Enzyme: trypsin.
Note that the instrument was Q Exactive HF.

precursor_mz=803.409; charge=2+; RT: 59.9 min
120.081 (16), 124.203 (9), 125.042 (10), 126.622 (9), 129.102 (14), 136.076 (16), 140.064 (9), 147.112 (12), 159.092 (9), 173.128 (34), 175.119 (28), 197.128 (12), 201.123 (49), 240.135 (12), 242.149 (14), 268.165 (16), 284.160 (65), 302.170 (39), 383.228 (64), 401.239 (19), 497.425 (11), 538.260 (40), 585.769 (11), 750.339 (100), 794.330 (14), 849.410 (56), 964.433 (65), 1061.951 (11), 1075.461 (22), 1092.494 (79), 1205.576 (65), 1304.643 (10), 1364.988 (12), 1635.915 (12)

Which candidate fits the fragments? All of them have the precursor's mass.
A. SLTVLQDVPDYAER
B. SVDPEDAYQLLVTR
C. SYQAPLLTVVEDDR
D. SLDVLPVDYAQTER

SLTVLQDVPDYAER, option A.

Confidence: firm, 99%
Peak assignments: 750.339: y6, 1092.494: y9, 284.160: b3-H2O, 964.433: y8, 1205.576: y10, 383.228: b4-H2O, 849.410: y7, 201.123: b2, 538.260: y4, 302.170: b3, 173.128: a2, 175.119: y1, 1075.461: y9-NH3, 401.239: b4, 136.076: imm. Y, 242.149: int LQ, 197.128: int VP, 1304.643: y11